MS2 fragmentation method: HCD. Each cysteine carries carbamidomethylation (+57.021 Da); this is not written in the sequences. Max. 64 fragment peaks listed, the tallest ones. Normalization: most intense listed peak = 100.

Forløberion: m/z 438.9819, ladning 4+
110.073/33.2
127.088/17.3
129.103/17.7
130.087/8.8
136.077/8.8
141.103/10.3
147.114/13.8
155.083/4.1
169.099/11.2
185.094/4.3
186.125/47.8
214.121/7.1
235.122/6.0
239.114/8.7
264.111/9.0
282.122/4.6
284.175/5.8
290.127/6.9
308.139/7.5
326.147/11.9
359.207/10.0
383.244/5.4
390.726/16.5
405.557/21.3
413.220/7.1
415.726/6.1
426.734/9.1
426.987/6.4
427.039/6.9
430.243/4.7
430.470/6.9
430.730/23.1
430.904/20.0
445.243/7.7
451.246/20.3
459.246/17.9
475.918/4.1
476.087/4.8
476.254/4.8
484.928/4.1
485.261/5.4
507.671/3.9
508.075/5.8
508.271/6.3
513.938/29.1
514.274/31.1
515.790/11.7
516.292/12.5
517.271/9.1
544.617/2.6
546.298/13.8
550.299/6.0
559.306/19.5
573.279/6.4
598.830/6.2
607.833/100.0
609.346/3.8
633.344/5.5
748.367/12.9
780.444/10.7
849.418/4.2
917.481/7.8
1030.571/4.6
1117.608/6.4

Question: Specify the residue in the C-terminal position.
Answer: Lysine, symbol K.

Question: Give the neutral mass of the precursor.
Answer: A neutral mass of 1751.898 Da follows from (m/z − 1.00728) × 4.

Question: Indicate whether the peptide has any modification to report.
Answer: No modification to report.

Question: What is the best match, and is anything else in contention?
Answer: NVSTHPSLSQRPGGSTK
Chance of being right: 0.99

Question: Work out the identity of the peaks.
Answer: 607.833 -> y12^2+ | 186.125 -> a2 | 110.073 -> Imm-H | 514.274 -> y15^3+ M+1 | 513.938 -> y15^3+ | 405.557 -> y12^3+ | 451.246 -> y13^3+ | 559.306 -> y11^2+ | 459.246 -> y9^2+ | 129.103 -> y1-H2O | 127.088 -> int PG-CO | 546.298 -> y6 | 147.114 -> y1 | 516.292 -> y10^2+ M+1 | 326.147 -> int STH | 515.790 -> y10^2+ | 130.087 -> y1-NH3 | 239.114 -> int TH | 917.481 -> y9 | 308.139 -> int STH-H2O | 214.121 -> b2 | 1117.608 -> y11 | 598.830 -> y12-H2O^2+ | 415.726 -> y8^2+ | 550.299 -> y11-H2O^2+ | 235.122 -> int HP | 485.261 -> y14^3+ M+1 | 1030.571 -> y10 | 185.094 -> int PS | 155.083 -> int PG | 484.928 -> y14^3+

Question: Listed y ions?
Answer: y1, y6, y8, y9, y10, y11, y12, y13, y14 and y15.

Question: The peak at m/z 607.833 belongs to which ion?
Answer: m/z 607.833 represents y12^2+, namely the last 12 residues (PSLSQRPGGSTK), charge 2+.

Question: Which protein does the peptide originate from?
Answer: Trans-Golgi network integral membrane protein 2 (TGOLN2, O43493), residues 39 to 55.